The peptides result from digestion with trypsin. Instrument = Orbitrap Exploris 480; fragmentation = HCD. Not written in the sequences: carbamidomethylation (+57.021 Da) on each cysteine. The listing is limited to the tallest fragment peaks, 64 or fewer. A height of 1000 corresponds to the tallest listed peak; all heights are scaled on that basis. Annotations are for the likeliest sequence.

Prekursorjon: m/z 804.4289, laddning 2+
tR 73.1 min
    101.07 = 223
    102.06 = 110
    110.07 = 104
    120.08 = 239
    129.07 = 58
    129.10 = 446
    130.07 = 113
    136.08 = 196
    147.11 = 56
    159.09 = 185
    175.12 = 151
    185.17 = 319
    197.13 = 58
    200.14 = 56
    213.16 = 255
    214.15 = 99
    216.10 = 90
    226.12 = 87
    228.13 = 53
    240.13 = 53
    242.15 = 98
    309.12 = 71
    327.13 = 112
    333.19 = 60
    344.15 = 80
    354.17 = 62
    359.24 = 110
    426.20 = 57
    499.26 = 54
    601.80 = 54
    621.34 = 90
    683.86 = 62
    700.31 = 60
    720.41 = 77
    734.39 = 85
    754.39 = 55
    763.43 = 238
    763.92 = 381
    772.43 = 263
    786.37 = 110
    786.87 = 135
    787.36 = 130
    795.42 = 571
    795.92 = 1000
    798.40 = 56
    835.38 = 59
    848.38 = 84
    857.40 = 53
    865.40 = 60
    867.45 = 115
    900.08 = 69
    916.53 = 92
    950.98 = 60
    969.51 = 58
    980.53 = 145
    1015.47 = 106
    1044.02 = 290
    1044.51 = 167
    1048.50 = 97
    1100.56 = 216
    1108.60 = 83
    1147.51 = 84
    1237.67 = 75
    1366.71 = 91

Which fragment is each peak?
- 101.07: a1
- 102.06: immonium E
- 120.08: immonium F
- 175.12: y1
- 214.15: a2
- 242.15: b2
- 354.17: b3-NH3
- 359.24: y3
- 621.34: y5
- 683.86: y11 2+
- 720.41: y6
- 772.43: p-CH4SO 2+
- 795.42: p-H2O 2+
- 795.92: p-NH3 2+
- 867.45: y7
- 916.53: y8-CH4SO
- 969.51: b8-H2O
- 980.53: y8
- 1237.67: y10
- 1366.71: y11

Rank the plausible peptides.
{"QLEEKLM(+15.99)VFDLAR": "99%"}